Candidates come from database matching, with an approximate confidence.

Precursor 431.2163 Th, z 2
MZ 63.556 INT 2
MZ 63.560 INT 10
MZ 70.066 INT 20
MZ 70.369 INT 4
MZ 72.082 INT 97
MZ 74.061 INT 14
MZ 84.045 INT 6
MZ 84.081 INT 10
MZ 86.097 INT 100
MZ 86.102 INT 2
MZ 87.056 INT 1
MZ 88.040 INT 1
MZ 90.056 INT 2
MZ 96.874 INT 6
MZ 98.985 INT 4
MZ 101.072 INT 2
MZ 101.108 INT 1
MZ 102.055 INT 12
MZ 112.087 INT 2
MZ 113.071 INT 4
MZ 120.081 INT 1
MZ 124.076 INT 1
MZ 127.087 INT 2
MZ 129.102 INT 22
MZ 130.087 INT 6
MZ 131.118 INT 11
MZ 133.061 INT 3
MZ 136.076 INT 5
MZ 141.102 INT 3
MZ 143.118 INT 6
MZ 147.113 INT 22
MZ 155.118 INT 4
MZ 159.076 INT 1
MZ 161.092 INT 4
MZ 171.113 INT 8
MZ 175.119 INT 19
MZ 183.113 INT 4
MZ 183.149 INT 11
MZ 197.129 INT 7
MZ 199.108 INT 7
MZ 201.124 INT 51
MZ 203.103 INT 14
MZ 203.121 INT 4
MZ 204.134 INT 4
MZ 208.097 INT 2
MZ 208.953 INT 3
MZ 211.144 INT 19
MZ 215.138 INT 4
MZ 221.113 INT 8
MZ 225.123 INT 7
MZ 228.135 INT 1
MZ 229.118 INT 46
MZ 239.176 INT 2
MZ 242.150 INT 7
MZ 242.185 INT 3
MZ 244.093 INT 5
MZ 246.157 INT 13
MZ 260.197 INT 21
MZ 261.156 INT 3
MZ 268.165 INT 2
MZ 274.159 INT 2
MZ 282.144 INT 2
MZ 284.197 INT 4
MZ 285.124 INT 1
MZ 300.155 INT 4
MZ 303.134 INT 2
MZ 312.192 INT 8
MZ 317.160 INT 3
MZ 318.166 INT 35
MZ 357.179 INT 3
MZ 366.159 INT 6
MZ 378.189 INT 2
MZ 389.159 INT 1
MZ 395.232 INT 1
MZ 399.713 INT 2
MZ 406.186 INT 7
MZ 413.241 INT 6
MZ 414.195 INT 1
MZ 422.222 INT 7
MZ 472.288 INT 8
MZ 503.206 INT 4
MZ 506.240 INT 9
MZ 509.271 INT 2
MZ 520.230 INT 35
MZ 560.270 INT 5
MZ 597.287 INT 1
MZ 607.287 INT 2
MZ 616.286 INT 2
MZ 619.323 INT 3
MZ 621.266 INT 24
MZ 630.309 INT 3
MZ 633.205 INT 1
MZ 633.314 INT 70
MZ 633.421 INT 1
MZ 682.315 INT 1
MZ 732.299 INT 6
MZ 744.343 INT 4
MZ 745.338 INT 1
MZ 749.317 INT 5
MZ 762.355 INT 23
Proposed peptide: VEINC[Carbamidomethyl]AR (secure, 99%)
Mods: carbamidomethylation on C5
Molecular formula: C34H60N12O12S
Explained intensity: 51%
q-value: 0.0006
Marked peaks: 72.082 [imm. V], 84.045 [imm. E-H2O], 86.097 [imm. L/I], 87.056 [imm. N], 102.055 [imm. E], 112.087 [imm. R-NH3], 175.119 [y1+], 201.124 [a2+], 228.135 [internal IN], 229.118 [b2+], 246.157 [y2+], 317.160 [y5++], 357.179 [internal EIN], 389.159 [y3-NH3+], 406.186 [y3+], 503.206 [y4-NH3+], 520.230 [y4+], 633.314 [y5+], 744.343 [y6-H2O+], 762.355 [y6+]

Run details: The digest was prepared with trypsin. MS2 spectra: HCD, acquired on Q Exactive.